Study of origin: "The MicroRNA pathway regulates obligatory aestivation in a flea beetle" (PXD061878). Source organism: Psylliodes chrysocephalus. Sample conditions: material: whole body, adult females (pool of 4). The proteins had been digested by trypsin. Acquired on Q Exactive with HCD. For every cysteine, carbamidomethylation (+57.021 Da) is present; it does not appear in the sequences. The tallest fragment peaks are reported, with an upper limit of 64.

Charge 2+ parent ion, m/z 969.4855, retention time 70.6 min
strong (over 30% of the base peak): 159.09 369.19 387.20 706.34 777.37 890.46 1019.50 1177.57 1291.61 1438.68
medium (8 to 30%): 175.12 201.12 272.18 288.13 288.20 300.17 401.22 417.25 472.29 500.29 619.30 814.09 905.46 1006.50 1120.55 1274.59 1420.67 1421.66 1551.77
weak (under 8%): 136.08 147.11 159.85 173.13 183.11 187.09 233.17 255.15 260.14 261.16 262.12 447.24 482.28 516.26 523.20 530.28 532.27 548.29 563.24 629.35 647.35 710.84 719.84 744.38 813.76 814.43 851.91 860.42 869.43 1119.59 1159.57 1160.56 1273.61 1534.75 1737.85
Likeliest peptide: VTWLFNGTELASSDELR - near certain
Modifications: none; Monoisotopic mass: 1936.9531 Da; Matched intensity: 90%; Bond coverage: 15 of 16; Protein's organism: Psylliodes chrysocephalus; Neutral mass: 1936.956 Da; Residues the ladder does not order: V1-T2
Ions assigned: 175.12 is y1, 288.20 is y2, 417.25 is y3, 532.27 is y4, 619.30 is y5, 706.34 is y6, 777.37 is y7, 890.46 is y8, 1019.50 is y9, 1120.55 is y10, 1177.57 is y11, 1291.61 is y12, 1438.68 is y13, 719.84 is y13++, 1551.77 is y14, 1737.85 is y15, 869.43 is y15++, 201.12 is b2, 387.20 is b3, 500.29 is b4, 647.35 is b5, 1273.61 is y12-H2O, 1274.59 is y12-NH3, 1420.67 is y13-H2O, 1421.66 is y13-NH3, 710.84 is y13-H2O++, 1534.75 is y14-NH3, 860.42 is y15-H2O++, 183.11 is b2-H2O, 369.19 is b3-H2O, 482.28 is b4-H2O, 629.35 is b5-H2O, 173.13 is a2, 472.29 is a4, 233.17 is int LF-CO, 260.14 is int TW-CO, 261.16 is int LF, 262.12 is int FN, 272.18 is int WL-CO, 288.13 is int TW, 300.17 is int WL, 401.22 is int TWL, 447.24 is int WLF, 548.29 is int TWLF, 159.09 is imm W